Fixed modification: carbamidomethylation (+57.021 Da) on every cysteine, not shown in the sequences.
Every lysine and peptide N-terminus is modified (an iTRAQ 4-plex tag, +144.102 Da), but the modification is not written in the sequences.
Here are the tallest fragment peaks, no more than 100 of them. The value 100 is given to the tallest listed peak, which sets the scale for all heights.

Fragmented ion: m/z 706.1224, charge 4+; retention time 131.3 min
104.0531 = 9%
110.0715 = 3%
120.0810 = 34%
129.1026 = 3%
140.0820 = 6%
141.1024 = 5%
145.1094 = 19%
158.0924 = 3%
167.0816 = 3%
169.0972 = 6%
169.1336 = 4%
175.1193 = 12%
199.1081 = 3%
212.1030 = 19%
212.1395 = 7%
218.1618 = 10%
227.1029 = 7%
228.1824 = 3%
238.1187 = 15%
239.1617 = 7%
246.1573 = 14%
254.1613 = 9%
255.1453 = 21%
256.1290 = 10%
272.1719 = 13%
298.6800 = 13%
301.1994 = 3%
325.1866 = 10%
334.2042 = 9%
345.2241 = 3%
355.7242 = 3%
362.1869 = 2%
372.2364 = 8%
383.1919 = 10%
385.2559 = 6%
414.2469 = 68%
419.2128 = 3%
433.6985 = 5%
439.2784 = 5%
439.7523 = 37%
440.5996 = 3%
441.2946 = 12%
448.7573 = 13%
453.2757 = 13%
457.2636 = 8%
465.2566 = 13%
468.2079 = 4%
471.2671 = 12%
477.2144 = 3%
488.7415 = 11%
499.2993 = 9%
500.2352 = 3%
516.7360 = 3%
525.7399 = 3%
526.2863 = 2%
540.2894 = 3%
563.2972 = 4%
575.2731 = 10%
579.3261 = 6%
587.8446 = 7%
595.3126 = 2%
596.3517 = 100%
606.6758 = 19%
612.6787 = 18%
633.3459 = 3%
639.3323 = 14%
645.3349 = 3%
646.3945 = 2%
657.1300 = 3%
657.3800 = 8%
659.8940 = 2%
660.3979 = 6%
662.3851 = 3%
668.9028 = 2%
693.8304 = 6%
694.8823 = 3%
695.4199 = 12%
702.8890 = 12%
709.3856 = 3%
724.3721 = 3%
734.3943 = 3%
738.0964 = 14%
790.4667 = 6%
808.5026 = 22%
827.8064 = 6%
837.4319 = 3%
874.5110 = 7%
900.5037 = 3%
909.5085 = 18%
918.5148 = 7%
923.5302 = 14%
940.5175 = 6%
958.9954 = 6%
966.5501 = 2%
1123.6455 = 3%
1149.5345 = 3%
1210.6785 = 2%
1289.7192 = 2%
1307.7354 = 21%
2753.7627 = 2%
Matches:
  TVS(+79.97)PRAAS(+79.97)PAKPSSLDLVPNLPR	0.99
Modifications: phosphorylation on S3 and phosphorylation on S8
Calculated mass: 2820.4544 Da
Error: +2.2 ppm
Intensity explained: 51%
Bond coverage: 16 of 22
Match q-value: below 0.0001
From protein: Synaptopodin (Synpo, Q8CC35)
Location: 826-848
Measured neutral mass: 2820.460 Da
Residues whose order the peaks leave open: S3-R5, A6-S8, P9-A10, S14-L15
Ion assignments: y5 596.35, b3-H3PO4 414.25, y7 808.50, y2-NH3 255.15, y12 1307.74, internal PN 212.10, tag ion 145.11, y8 923.53, b1 246.16, y2 272.17, y5²⁺ 298.68, y1 175.12, y6 695.42, internal PAK 441.29, b8-H3PO4²⁺ 488.74, internal PNL 325.19, b5²⁺ 383.19, a1 218.16, y4 499.30, b5-H3PO4²⁺ 334.20, y2-H2O 254.16, y15²⁺ 874.51, internal PA 169.10, y3 385.26, y13²⁺ 790.47, y5-NH3 579.33, internal PA-CO 141.10, y10 1123.65, b2 345.22, y1-NH3 158.09, internal PSSLD 500.24, y11 1210.68, y12-H2O 1289.72

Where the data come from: Origin (species): Mus musculus. Sample details: material: primary astrocytes; extract: singly phosphorylated peptides; fraction: 2. The enzyme used for digestion was trypsin. The instrument in this experiment was Q Exactive.